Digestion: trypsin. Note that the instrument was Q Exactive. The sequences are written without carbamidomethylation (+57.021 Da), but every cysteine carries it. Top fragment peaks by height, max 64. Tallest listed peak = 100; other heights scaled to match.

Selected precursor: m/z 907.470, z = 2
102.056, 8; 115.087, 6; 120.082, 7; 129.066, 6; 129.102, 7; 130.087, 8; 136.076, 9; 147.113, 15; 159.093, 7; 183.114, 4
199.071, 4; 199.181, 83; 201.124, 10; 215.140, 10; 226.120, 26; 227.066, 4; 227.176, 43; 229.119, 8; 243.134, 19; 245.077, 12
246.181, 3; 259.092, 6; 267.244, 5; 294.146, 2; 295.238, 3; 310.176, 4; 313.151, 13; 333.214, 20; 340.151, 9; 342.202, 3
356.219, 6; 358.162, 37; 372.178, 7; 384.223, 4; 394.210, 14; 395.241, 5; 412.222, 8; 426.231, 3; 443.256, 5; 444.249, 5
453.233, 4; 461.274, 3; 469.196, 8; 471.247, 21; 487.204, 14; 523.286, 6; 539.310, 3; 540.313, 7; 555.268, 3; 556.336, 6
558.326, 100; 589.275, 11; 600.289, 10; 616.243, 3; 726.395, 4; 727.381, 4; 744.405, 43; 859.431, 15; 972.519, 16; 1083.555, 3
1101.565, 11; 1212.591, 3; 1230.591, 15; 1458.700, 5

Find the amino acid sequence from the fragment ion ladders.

For precursor m/z 907.470 and charge 2+: neutral mass 1812.925 Da.

y ions in order from the C-terminus, measured from water plus a proton (19.018):
y1 147.113: +128.095 = K
y2 246.181: +99.068 = V
y3 333.214: +87.033 = S
y4 461.274: +128.060 = Q
y5 558.326: +97.052 = P
y6 744.405: +186.079 = W
y7 859.431: +115.026 = D
y8 972.519: +113.088 = L/I
y9 1101.565: +129.046 = E
y10 1230.591: +129.026 = E
y12 1458.700: +228.109 = possibly D + L/I, or E + V, or M + P
Step from the final y ion to the whole peptide (MH+): 355.23 = residues not identified by this step

Series: b; read from: N-terminus; start: a proton (1.007):
b2 227.176: +226.169 = perhaps L/I + L/I
b3 356.219: +129.043 = E
b4 471.247: +115.028 = D

Across the two ladders, b 471.247 to the complement of y 1230.591: 113.10 = L/I

Partial sequence: {226.169}EDLEELDWPQSVK. L stands for leucine or isoleucine, which have the same mass.

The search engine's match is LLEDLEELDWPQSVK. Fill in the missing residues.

Gap 226.169 -> LL (226.168)
Whole peptide: calculated 1812.915 Da, measured 1812.925.

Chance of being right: 0.99
Assignments: 102.056 is Imm-E, 129.102 is y1-H2O, 130.087 is y1-NH3, 147.113 is y1, 159.093 is Imm-W, 199.181 is a2, 201.124 is internal DL-CO, 215.140 is internal LE-CO, 226.120 is internal PQ, 227.066 is internal ED-H2O, 227.176 is b2, 229.119 is internal DL, 243.134 is internal LE, 245.077 is internal ED, 246.181 is y2, 259.092 is internal EE, 313.151 is internal PQS, 333.214 is y3, 340.151 is internal LED-H2O, 356.219 is b3, 358.162 is internal LED, 372.178 is internal LEE, 412.222 is internal PQSV, 444.249 is y4-NH3, 453.233 is b4-H2O, 461.274 is y4, 471.247 is b4, 487.204 is internal EDLE, 540.313 is y5-H2O, 558.326 is y5, 726.395 is y6-H2O, 727.381 is y6-NH3, 744.405 is y6, 859.431 is y7, 972.519 is y8, 1083.555 is y9-H2O, 1101.565 is y9, 1212.591 is y10-H2O, 1230.591 is y10, 1458.700 is y12